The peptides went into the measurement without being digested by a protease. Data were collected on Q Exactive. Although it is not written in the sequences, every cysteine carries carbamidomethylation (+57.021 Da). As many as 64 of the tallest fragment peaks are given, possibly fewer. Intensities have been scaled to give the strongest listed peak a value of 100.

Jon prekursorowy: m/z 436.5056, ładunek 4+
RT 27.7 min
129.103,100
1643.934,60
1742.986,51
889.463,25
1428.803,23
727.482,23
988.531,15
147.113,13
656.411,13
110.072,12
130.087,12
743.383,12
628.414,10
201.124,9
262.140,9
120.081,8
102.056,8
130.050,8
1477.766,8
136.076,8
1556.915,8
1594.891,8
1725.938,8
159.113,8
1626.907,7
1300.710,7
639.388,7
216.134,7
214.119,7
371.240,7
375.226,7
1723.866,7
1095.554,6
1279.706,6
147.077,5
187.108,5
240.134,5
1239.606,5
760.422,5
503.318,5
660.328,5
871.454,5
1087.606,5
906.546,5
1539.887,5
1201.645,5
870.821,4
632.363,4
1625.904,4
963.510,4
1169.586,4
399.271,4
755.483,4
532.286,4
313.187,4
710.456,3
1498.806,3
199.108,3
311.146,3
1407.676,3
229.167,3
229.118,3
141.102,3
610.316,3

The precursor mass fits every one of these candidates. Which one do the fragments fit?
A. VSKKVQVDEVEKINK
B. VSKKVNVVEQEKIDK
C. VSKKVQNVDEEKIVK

(B)
Matched b and y ion counts: 7 for A, 17 for B and 7 for C.

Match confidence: 0.99
Identified fragments: imm. E 102.056, y1-H2O 129.103, y1-NH3 130.087, y1 147.113, a2 159.113, b2 187.108, int(VE-CO) 201.124, int(VN) 214.119, int(SK) 216.134, int(VE) 229.118, y2 262.140, int(VNV) 313.187, y3 375.226, y4 503.318, a6 628.414, y5 632.363, b6-NH3 639.388, b6 656.411, a7 727.482, b7 755.483, y6 760.422, y7-H2O 871.454, y7 889.463, y8 988.531, y9 1087.606, y10 1201.645, y11 1300.710, y12 1428.803, y13-NH3 1539.887, y13 1556.915, y14-NH3 1626.907, y14 1643.934